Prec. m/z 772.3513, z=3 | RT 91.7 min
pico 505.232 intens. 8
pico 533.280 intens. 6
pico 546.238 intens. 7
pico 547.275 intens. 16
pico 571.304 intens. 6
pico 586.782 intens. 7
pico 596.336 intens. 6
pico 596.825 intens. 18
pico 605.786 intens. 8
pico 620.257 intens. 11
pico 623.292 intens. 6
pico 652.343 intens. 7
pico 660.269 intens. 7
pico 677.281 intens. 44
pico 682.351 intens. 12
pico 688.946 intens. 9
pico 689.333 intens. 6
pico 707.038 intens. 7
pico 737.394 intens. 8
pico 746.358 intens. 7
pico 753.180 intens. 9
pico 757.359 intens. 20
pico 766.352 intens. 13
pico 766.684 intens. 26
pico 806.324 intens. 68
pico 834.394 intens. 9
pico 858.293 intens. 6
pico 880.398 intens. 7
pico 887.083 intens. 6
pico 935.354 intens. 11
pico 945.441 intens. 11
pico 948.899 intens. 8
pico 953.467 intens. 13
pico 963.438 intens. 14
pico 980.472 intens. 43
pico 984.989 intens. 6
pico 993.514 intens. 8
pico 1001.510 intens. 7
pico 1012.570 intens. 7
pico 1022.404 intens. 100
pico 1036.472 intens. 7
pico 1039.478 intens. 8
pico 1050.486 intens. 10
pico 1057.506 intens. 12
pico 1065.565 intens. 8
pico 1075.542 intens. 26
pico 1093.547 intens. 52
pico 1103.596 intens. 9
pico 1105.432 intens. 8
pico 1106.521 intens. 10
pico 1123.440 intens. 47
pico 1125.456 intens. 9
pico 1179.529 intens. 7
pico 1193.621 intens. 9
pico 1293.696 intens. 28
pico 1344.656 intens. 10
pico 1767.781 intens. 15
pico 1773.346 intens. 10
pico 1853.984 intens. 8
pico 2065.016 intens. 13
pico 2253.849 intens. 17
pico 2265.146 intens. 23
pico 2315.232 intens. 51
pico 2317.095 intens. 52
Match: EALKEFDFLVTSEEGDNESR - firm
Mods: none
Precursor error: -12.1 ppm
Intensity explained: 51%
Neutral mass: 2314.032 Da
Residues whose order the peaks leave open: E1-E5, F6-F8, N17-R20
Peaks accounted for: 505.23: y4, 547.28: b9 2+, 571.30: b5, 596.83: b10 2+, 620.26: y5, 660.27: y6-NH3, 677.28: y6, 682.35: b12-NH3 2+, 746.36: b13-H2O 2+, 766.35: prec-H2O 3+, 766.68: prec-NH3 3+, 806.32: y7, 935.35: y8, 963.44: b8-NH3, 980.47: b8, 1022.40: y9, 1075.54: b9-H2O, 1093.55: b9, 1105.43: y10-H2O, 1123.44: y10

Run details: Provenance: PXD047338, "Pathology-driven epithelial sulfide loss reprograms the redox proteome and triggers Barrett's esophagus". The sample derives from Homo sapiens. Sample details: material: esophageal biopsy. Cleavage enzyme: trypsin. Instrument = timsTOF Pro 2.